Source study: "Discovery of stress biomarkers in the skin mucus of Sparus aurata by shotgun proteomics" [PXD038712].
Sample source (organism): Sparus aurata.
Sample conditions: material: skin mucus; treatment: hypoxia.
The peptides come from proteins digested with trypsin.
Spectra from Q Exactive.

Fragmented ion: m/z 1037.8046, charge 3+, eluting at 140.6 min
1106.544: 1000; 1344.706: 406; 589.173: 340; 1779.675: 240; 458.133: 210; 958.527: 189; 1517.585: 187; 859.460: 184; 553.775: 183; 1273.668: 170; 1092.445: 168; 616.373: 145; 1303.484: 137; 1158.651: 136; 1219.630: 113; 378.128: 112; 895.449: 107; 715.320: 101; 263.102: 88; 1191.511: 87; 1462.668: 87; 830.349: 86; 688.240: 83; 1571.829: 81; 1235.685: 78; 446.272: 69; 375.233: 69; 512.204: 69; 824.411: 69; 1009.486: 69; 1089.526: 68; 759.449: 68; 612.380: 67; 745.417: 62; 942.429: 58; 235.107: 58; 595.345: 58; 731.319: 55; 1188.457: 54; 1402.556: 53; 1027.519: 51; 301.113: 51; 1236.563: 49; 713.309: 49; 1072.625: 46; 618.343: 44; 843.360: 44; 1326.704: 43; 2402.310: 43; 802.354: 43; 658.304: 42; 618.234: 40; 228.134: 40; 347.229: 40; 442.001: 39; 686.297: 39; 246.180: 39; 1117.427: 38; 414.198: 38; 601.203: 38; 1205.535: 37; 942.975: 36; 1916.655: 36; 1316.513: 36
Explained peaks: 246.180 -> y2; 347.229 -> y3; 595.345 -> y5; 824.411 -> y7; 895.449 -> y8; 1009.486 -> y9; 1106.544 -> y10; 553.775 -> y10++; 1219.630 -> y11; 458.133 -> b4; 589.173 -> b5; 688.240 -> b6; 1117.427 -> b10; 1188.457 -> b11; 1303.484 -> b12; 1402.556 -> b13; 1517.585 -> b14; 1779.675 -> b16; 1089.526 -> y10-NH3; 235.107 -> internal DF-CO; 263.102 -> internal DF; 301.113 -> internal AND; 378.128 -> internal DFD; 512.204 -> internal PNAND
First choice: C[Pyro-carbamidomethyl]EANMVGDKEADVDFDIIPNANDTFTVK (leaning)
Measured neutral mass: 3110.392 Da